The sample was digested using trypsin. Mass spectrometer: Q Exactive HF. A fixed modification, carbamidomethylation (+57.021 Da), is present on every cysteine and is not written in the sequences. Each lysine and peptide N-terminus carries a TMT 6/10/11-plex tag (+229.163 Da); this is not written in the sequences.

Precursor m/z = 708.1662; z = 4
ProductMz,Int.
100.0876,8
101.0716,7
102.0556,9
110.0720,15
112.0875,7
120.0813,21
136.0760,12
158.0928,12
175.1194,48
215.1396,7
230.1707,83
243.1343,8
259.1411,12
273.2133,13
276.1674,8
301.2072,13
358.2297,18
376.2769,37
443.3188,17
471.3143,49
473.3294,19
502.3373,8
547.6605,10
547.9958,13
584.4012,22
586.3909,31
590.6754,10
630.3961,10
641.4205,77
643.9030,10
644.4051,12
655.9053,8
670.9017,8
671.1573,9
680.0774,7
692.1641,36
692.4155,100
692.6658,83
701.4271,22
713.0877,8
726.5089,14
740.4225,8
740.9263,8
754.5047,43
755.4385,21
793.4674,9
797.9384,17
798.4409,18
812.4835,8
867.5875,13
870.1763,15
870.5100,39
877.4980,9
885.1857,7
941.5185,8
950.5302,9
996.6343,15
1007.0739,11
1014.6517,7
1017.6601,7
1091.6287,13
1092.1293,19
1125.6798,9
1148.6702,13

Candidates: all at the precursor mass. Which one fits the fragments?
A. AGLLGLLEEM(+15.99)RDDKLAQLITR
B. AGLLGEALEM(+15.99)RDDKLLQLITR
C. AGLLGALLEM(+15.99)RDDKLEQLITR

A, that is, AGLLGLLEEM(+15.99)RDDKLAQLITR.

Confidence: high
Interpreted peaks: immonium Q 101.0716; immonium E 102.0556; immonium R-NH3 112.0875; y1-NH3+ 158.0928; y1+ 175.1194; int. IT 215.1396; intact tag 230.1707; int. LE 243.1343; y2-NH3+ 259.1411; a1+ 273.2133; y2+ 276.1674; b1+ 301.2072; b2+ 358.2297; a3+ 443.3188; b3+ 471.3143; y4+ 502.3373; b4+ 584.4012; y8++ 586.3909; y5+ 630.3961; b5+ 641.4205; y9++ 643.9030; y9++ 13C 644.4051; precursor-CH4SO++++ 692.1641; y10-H2O++ 692.4155; y6+ 701.4271; a6+ 726.5089; b6+ 754.5047; b7+ 867.5875; b8+ 996.6343; b16-H2O++ 1091.6287; b16-H2O++ 13C 1092.1293; b9+ 1125.6798